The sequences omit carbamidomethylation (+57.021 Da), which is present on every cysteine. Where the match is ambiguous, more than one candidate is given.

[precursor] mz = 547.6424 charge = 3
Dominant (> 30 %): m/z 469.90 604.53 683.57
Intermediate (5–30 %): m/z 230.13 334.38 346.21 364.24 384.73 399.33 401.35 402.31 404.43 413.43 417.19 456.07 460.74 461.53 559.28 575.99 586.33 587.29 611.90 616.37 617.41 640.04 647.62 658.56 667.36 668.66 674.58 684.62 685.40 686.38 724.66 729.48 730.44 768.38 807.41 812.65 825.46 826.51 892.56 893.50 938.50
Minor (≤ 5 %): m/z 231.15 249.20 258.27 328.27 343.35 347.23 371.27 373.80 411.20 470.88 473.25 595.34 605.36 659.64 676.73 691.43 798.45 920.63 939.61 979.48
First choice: QFSAGIVLGTHEILR [almost certain, 99%]
Molecular formula: C74H121N21O21 | Calculated monoisotopic mass: 1639.9046 Da | Error: +0.5 ppm | Share of listed intensity explained: 63% | Protein's organism: Bdellovibrio bacteriovorus | Neutral mass: 1639.905 Da
Fragment ions: 334.38 y5++; 346.21 b3-NH3; 401.35 y3; 413.43 y7++; 417.19 b4-NH3; 456.07 y13+++; 469.90 y8++; 473.25 b5-H2O; 575.99 y10++; 586.33 b6-H2O; 604.53 y11++; 611.90 b12-H2O++; 640.04 y12++; 667.36 y5; 683.57 y13++; 685.40 b7-H2O; 686.38 b7-H2O M+1; 768.38 y6; 798.45 b8-H2O; 825.46 y7; 826.51 y7 M+1; 938.50 y8; 939.61 y8 M+1

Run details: Protease used: trypsin. Tandem mass spectra were obtained by CID. The fragment scans are low resolution (about ±0.5 m/z).